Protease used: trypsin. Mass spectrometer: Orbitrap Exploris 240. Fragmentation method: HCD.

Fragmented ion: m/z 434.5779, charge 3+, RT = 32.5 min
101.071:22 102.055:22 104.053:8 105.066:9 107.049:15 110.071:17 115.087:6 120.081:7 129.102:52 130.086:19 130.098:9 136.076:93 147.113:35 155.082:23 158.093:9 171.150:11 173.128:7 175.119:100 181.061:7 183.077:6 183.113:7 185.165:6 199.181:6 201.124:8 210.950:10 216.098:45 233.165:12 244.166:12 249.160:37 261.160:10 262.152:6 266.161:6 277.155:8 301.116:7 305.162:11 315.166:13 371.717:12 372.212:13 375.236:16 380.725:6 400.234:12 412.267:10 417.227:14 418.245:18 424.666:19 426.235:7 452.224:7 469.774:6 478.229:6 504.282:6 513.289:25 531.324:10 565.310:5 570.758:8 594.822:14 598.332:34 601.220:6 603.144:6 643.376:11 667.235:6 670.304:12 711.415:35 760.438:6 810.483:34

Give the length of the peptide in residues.
Number of residues: 11.

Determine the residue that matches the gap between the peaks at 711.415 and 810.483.
Gap: 99.068 | Match: valine (V) | Residue mass: 99.068

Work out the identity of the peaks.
[(147.113, "y(1)"), (412.267, "y(3)"), (598.332, "y(5)"), (711.415, "y(6)"), (810.483, "y(7)"), (469.774, "y(8)++"), (513.289, "y(9)++"), (594.822, "y(10)++"), (277.155, "b(2)"), (129.102, "y(1)-H2O"), (130.086, "y(1)-NH3"), (262.152, "y(4)-H2O++"), (504.282, "y(9)-H2O++"), (249.160, "a(2)"), (315.166, "int(SQV)"), (452.224, "int(GEHK)"), (478.229, "int(YSQV)"), (101.071, "imm(Q)"), (102.055, "imm(E)"), (110.071, "imm(H)"), (136.076, "imm(Y)")]

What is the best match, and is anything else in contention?
1) IYSQVIGEHKK	99%

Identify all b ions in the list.
b2.